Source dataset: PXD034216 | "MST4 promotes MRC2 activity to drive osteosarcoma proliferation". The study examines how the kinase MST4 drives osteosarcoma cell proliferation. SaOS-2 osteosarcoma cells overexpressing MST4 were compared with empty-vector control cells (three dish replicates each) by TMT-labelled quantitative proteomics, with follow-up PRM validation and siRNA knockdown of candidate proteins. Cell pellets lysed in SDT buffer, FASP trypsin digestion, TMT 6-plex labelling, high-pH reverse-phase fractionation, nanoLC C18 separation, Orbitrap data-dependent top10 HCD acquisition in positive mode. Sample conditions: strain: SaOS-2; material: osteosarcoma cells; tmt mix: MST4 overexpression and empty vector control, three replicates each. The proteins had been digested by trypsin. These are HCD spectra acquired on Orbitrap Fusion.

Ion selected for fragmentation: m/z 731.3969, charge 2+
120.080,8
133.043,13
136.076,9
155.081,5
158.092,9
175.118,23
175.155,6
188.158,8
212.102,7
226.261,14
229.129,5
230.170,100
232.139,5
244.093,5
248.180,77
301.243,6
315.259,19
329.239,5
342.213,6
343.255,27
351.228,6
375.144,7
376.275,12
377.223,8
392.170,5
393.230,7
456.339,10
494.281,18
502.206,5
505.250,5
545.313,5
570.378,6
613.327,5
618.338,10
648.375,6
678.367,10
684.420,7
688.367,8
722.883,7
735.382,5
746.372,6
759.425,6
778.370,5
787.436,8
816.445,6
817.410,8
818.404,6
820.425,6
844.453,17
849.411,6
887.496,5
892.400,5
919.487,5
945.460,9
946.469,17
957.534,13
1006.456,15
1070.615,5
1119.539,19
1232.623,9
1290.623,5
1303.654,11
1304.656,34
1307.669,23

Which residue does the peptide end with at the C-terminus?
Arginine [R].

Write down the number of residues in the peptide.
Its length is 10 residues.

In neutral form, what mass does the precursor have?
The m/z less the proton mass (1.00728), all multiplied by 2, is 1460.779 Da.

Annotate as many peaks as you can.
y1 +R	175.12
y2 +G	232.14
y3 +C(cam)	392.17
y4 +I	505.25
y5 +L	618.34
y6 +C(cam)	778.37
y7 +N	892.40
y8 +N	1006.46
y9 +I	1119.54
b1 +(tmt)-L	343.26
b2 +I	456.34
b3 +N	570.38
b4 +N	684.42
b5 +C(cam)	844.45
b6 +L	957.53
b7 +I	1070.62
y1-17	158.09
y3-17	375.14
a1	315.26
p-17^2	722.88
internal-INNC(cam)	502.21
imm C(cam)	133.04
tag ion	230.17

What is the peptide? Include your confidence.
1. (tmt)-LINNC(cam)LIC(cam)GR: confident, 99%